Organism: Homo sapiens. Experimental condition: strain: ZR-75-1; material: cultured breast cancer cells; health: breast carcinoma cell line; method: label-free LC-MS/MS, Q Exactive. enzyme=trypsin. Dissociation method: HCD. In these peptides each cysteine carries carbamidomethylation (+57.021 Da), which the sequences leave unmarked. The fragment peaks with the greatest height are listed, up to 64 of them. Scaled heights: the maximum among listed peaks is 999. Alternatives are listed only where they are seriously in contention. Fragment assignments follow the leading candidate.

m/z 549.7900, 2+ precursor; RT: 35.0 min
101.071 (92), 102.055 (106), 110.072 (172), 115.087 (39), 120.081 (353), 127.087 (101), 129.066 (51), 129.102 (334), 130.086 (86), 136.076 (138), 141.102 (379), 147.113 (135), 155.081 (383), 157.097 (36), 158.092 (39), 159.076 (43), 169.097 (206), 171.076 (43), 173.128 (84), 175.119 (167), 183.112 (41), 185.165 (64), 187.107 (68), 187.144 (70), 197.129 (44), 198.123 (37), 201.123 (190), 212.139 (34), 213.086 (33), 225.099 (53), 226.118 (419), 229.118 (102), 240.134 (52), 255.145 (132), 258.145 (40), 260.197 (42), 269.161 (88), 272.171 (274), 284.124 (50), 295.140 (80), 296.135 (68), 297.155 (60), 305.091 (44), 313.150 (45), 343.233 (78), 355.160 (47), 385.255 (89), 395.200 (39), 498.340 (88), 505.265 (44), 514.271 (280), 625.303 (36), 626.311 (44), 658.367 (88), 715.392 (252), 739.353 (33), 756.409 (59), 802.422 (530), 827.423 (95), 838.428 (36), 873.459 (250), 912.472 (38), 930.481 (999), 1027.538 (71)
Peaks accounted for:
| m/z | ion |
|---|---|
| 101.071 | int GA-CO |
| 127.087 | int PG-CO |
| 129.066 | int GA |
| 141.102 | a_2 |
| 155.081 | int PG |
| 158.092 | y_1-NH3 |
| 159.076 | int AS |
| 169.097 | b_2 |
| 175.119 | y_1 |
| 198.123 | a_3 |
| 226.118 | b_3 |
| 255.145 | y_2-NH3 |
| 269.161 | a_4 |
| 272.171 | y_2 |
| 297.155 | b_4 |
| 305.091 | int SGC |
| 313.150 | int PGAS |
| 385.255 | y_3 |
| 498.340 | y_4 |
| 505.265 | y_10-H2O++ |
| 514.271 | y_10++ |
| 658.367 | y_5 |
| 715.392 | y_6 |
| 802.422 | y_7 |
| 873.459 | y_8 |
| 912.472 | y_9-H2O |
| 930.481 | y_9 |
| 1027.538 | y_10 |
First choice: APGASGCLLPR (high)
Mods: only the fixed ones | Monoisotopic mass: 1097.5652 Da | Precursor mass error: +0.3 ppm | Explained intensity: 64% | Taxon: Homo sapiens | Order not fixed by the main ion series: none